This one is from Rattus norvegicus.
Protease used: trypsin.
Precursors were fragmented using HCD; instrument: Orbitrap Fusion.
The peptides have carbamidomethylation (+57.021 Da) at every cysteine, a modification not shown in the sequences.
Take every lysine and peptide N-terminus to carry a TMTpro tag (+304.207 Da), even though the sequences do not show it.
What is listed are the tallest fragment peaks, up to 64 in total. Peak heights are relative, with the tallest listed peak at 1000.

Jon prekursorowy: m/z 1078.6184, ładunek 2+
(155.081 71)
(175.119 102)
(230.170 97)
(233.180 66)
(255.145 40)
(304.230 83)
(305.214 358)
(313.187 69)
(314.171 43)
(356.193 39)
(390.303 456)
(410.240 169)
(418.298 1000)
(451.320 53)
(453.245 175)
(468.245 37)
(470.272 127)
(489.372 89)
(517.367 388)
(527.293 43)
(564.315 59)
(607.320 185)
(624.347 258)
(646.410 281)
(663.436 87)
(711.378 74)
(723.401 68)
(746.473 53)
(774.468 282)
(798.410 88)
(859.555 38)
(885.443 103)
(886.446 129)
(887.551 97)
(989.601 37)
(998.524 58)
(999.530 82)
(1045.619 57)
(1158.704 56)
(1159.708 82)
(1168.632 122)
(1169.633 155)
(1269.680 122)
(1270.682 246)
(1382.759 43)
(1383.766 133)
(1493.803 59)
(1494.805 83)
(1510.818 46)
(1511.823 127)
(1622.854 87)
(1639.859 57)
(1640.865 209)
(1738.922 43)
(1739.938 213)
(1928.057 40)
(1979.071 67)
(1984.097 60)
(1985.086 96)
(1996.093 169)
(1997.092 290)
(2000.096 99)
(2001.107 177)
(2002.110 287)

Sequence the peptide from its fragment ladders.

The precursor m/z of 1078.6184 at charge 2+ translates to a neutral mass of 2155.222 Da.

y series, read from the C-terminus, beginning at water plus a proton (19.018):
y1 175.119: +156.101 = R
y ion 470.272: +295.153 = an unread stretch
y ion 527.293: +57.021 = G
y ion 624.347: +97.054 = P
y ion 711.378: +87.031 = S
y ion 798.410: +87.032 = S
y ion 885.443: +87.033 = S
y ion 998.524: +113.081 = L/I
y ion 1168.632: +170.108 = tentatively A + V, or G + L/I, order unknown
y ion 1269.680: +101.048 = T
y ion 1382.759: +113.079 = L/I
y ion 1510.818: +128.059 = Q
y ion 1639.859: +129.041 = E
y ion 1738.922: +99.063 = V
MH+ exceeds the last y ion by 417.31, corresponding to L/I with the terminal +304.21

b ladder, read from the N-terminal end, beginning with a proton (1.007):
b1 418.298: +417.291 = L/I with the terminal +304.21
b2 517.367: +99.069 = V
b3 646.410: +129.043 = E
b4 774.468: +128.058 = Q
b5 887.551: +113.083 = L/I
b7 1045.619: +158.068 = tentatively A + S, or G + T, order unknown
b8 1158.704: +113.085 = L/I

Between the cleavages of b 1045.619 and y 1168.632, by the precursor mass: 57.01 = G

Combined: LVEQLTGLLSSSPG[gap 295.153]R. These steps give only the mass of each gap. I and L are not distinguished.

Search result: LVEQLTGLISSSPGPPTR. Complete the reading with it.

PPT weighs 295.153, for the gap of 295.153.
Its calculated mass is 2155.217 Da, and the precursor gives 2155.222.

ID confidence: very strong, 99%
Annotation: 155.081 [PG internal], 175.119 [y1], 305.214 [cleaved tag], 356.193 [y3-NH3], 390.303 [a1], 418.298 [b1], 453.245 [y4-NH3], 470.272 [y4], 489.372 [a2], 517.367 [b2], 527.293 [y5], 607.320 [y6-NH3], 624.347 [y6], 646.410 [b3], 711.378 [y7], 746.473 [a4], 774.468 [b4], 798.410 [y8], 859.555 [a5], 885.443 [y9], 887.551 [b5], 998.524 [y10], 1045.619 [b7], 1158.704 [b8], 1168.632 [y12], 1169.633 [y12 isotope], 1269.680 [y13], 1382.759 [y14], 1493.803 [y15-NH3], 1494.805 [y15-NH3 isotope], 1510.818 [y15], 1639.859 [y16], 1738.922 [y17]